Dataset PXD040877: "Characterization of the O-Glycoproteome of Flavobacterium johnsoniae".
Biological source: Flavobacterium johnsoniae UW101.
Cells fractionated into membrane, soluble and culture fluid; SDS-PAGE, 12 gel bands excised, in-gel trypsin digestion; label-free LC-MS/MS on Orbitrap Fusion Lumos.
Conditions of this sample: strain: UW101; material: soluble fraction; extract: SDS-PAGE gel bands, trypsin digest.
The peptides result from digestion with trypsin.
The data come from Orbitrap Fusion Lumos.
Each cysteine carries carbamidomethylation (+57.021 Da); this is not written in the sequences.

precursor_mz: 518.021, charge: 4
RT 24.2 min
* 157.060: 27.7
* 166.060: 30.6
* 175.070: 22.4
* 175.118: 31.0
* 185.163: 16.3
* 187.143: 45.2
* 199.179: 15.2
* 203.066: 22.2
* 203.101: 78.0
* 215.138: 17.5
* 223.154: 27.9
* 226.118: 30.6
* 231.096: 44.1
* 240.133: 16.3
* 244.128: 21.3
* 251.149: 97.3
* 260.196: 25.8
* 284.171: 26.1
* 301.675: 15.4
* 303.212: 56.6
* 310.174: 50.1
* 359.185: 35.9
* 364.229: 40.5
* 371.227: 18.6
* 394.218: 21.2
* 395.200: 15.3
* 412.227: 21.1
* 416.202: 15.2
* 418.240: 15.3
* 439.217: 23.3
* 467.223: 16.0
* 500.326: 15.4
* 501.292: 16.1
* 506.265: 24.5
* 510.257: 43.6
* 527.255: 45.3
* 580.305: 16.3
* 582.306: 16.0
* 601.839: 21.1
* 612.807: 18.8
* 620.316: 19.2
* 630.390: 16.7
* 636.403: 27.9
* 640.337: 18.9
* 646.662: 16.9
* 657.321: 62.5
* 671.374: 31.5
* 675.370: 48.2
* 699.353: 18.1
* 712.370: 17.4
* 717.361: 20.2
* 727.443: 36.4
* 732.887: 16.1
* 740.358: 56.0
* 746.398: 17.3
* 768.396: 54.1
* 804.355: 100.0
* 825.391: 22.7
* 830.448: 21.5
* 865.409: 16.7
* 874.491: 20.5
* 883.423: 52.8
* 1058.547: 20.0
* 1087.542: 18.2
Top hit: IHIHESILDKN(deam)GAIDQHK
Assignment confidence: 0.99
Modified residues: deamidation on N11 | Calculated mass: 2068.0702 Da | Cleavages seen: 12 of 17 | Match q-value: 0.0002
Peak identities: a2 at 223.154 | b2 at 251.149 | y2 at 284.171 | b6^2 at 359.185 | b3 at 364.229 | y3-H2O at 394.218 | y3-NH3 at 395.200 | y3 at 412.227 | internal-IHES at 467.223 | b4 at 501.292 | y9^2 at 506.265 | y4 at 527.255 | y11^2 at 620.316 | y5 at 640.337 | b6-H2O at 699.353 | b6 at 717.361 | y7 at 768.396 | b7 at 830.448 | y8-H2O at 865.409 | y8 at 883.423 | b9 at 1058.547